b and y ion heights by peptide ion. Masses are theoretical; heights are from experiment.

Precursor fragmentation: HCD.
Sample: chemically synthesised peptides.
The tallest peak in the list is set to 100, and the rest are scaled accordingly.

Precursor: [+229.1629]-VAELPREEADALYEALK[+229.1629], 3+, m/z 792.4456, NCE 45
329.239 / 35.01% "b1+";
376.276 / 62.99% "y1+";
400.276 / 27.00% "b2+";
483.297 / 1.00% "y6++";
489.360 / 27.00% "y2+";
512.803 / 2.00% "b7++";
529.318 / 100.00% "b3+";
560.397 / 32.01% "y3+";
577.324 / 8.00% "b8++";
612.843 / 3.00% "b9++";
642.402 / 77.98% "b4+";
670.356 / 60.01% "b10++";
689.440 / 17.00% "y4+";
705.875 / 18.99% "b11++";
739.455 / 4.00% "b5+";
762.417 / 13.00% "b12++";
843.949 / 7.00% "b13++";
852.503 / 14.00% "y5+";
867.467 / 2.00% "y13++";
908.470 / 8.00% "b14++";
943.989 / 1.00% "b15++";
965.587 / 5.00% "y6+";
1036.624 / 7.00% "y7+";
1151.651 / 1.00% "y8+";
1153.641 / 3.00% "b8+";
1222.688 / 1.00% "y9+";
1224.679 / 2.00% "b9+";
1339.706 / 20.00% "b10+";
1410.743 / 4.00% "b11+";
1523.827 / 2.00% "b12+"

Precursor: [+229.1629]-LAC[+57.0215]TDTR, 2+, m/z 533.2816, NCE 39
175.119 / 15.00% "y1+";
276.167 / 100.00% "y2+";
343.254 / 12.00% "b1+";
391.194 / 2.00% "y3+";
414.291 / 10.00% "b2+";
574.322 / 8.00% "b3+";
652.272 / 2.00% "y5+";
675.370 / 4.00% "b4+";
723.309 / 5.00% "y6+";
790.397 / 39.99% "b5+"

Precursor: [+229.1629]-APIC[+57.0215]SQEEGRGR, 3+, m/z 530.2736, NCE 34
175.119 / 15.00% "y1+";
223.135 / 41.99% "y4++";
232.140 / 8.00% "y2+";
287.656 / 35.01% "y5++";
301.207 / 47.00% "b1+";
352.178 / 3.00% "y6++";
398.260 / 7.00% "b2+";
416.207 / 6.00% "y7++";
445.263 / 7.00% "y4+";
459.723 / 13.00% "y8++";
511.344 / 73.00% "b3+";
539.738 / 8.00% "y9++";
574.306 / 10.00% "y5+";
644.807 / 100.00% "y11++";
671.375 / 24.00% "b4+";
679.340 / 10.00% "b10++";
703.348 / 7.00% "y6+";
707.851 / 17.00% "b11++";
758.407 / 11.00% "b5+";
886.465 / 3.00% "b6+";
918.439 / 3.00% "y8+";
1015.508 / 7.00% "b7+";
1144.551 / 7.00% "b8+"

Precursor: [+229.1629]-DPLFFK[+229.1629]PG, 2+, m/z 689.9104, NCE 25
173.092 / 3.00% "y2+";
345.197 / 91.02% "b1+";
442.250 / 1.00% "b2+";
517.815 / 5.00% "y7++";
530.350 / 7.00% "y3+";
555.334 / 6.00% "b3+";
603.868 / 100.00% "b6++";
652.394 / 4.00% "b7++";
677.418 / 10.00% "y4+";
702.402 / 8.00% "b4+";
824.487 / 5.00% "y5+";
849.471 / 5.00% "b5+";
1034.624 / 34.01% "y7+"

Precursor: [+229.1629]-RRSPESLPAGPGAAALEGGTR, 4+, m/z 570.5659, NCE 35
175.119 / 6.00% "y1+";
316.672 / 2.00% "y6++";
333.188 / 4.00% "y3+";
384.894 / 2.00% "b8+++";
390.210 / 36.01% "y4+";
408.573 / 2.00% "b9+++";
427.581 / 9.00% "b10+++";
428.254 / 4.00% "b5++";
459.932 / 2.00% "b11+++";
471.770 / 2.00% "b6++";
478.939 / 21.00% "b12+++";
500.265 / 1.00% "y11++";
502.618 / 5.00% "b13+++";
519.252 / 42.99% "y5+";
526.297 / 1.00% "b14+++";
528.312 / 8.00% "b7++";
576.838 / 3.00% "b8++";
612.357 / 14.00% "b9++";
632.336 / 38.99% "y6+";
640.867 / 100.00% "b10++";
689.394 / 1.00% "b11++";
703.373 / 31.01% "y7+";
717.904 / 68.99% "b12++";
753.423 / 30.00% "b13++";
774.410 / 18.99% "y8+";
788.941 / 20.00% "b14++";
824.460 / 18.99% "b15++";
845.448 / 5.00% "y9+";
881.002 / 1.00% "b16++";
902.469 / 10.00% "y10+";
1055.616 / 1.00% "b7+"

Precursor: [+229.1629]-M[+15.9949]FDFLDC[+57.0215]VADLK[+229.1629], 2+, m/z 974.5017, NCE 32
376.276 / 36.01% "y1+";
377.206 / 14.00% "b1+";
489.360 / 100.00% "y2+";
524.274 / 6.00% "b2+";
604.387 / 18.01% "y3+";
639.301 / 27.00% "b3+";
675.424 / 22.00% "y4+";
774.492 / 9.00% "y5+";
786.369 / 7.00% "b4+";
899.453 / 8.00% "b5+";
934.523 / 50.00% "y6+";
1014.480 / 17.00% "b6+";
1049.550 / 21.00% "y7+";
1162.634 / 11.00% "y8+";
1174.511 / 4.00% "b7+";
1273.579 / 4.00% "b8+";
1309.702 / 48.00% "y9+";
1344.617 / 3.00% "b9+";
1424.729 / 8.00% "y10+";
1459.644 / 18.99% "b10+";
1571.798 / 12.00% "y11+"

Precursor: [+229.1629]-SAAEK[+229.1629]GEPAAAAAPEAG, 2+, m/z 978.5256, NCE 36
147.076 / 1.00% "y2+";
276.119 / 4.00% "y3+";
317.202 / 5.00% "b1+";
373.172 / 41.99% "y4+";
388.239 / 4.00% "b2+";
444.209 / 7.00% "y5+";
459.276 / 4.00% "b3+";
588.319 / 7.00% "b4+";
614.851 / 9.00% "b8++";
650.369 / 37.01% "b9++";
685.888 / 71.00% "b10++";
721.406 / 100.00% "b11++";
756.925 / 93.02% "b12++";
792.443 / 45.00% "b13++";
905.491 / 4.00% "b15++";
945.577 / 6.00% "b5+";
1002.598 / 5.00% "b6+";
1131.641 / 22.00% "b7+";
1228.694 / 1.00% "b8+";
1299.731 / 5.00% "b9+";
1370.768 / 7.00% "b10+";
1441.805 / 7.00% "b11+";
1512.842 / 10.00% "b12+";
1583.879 / 7.00% "b13+"